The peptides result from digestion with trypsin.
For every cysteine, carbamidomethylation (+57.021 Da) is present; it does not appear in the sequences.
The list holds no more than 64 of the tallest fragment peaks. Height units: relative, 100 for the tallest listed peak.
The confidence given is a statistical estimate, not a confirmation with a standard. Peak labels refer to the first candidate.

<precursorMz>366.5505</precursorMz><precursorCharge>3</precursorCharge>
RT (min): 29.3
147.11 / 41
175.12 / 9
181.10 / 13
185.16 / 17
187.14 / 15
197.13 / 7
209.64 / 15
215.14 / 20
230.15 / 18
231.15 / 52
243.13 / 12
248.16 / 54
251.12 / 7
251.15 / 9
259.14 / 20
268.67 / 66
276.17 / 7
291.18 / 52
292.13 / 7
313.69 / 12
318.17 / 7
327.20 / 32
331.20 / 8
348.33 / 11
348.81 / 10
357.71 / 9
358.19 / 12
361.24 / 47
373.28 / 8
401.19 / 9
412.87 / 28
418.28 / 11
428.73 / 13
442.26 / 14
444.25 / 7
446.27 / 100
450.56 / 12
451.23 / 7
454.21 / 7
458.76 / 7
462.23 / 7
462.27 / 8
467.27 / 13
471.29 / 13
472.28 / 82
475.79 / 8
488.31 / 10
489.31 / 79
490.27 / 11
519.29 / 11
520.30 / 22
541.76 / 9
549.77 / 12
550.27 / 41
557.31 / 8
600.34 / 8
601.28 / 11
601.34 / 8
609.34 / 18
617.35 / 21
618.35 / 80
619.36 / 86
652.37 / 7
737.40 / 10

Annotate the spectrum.
446.27 b4+
472.28 y4-NH3+
489.31 y4+
248.16 y2+
361.24 y3+
147.11 y1+
259.14 b2-NH3+
609.34 b5+
230.15 y2-H2O+
471.29 y4-H2O+
467.27 y8-NH3++
418.28 a4+
737.40 b6+
475.79 y8++
462.27 KGLY internal
318.17 y5-NH3++
276.17 b2+
462.23 GLYQ internal
652.37 y5+

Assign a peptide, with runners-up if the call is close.
FKGLYQITK
How sure: 99%

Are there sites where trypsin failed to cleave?
1 missed: after K2.

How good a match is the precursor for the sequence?
Expected m/z 366.5500; deviation +1.4 ppm.

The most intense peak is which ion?
The peak at m/z 446.27 comes from b4+, that is, the first 4 residues (FKGL), charge 1+.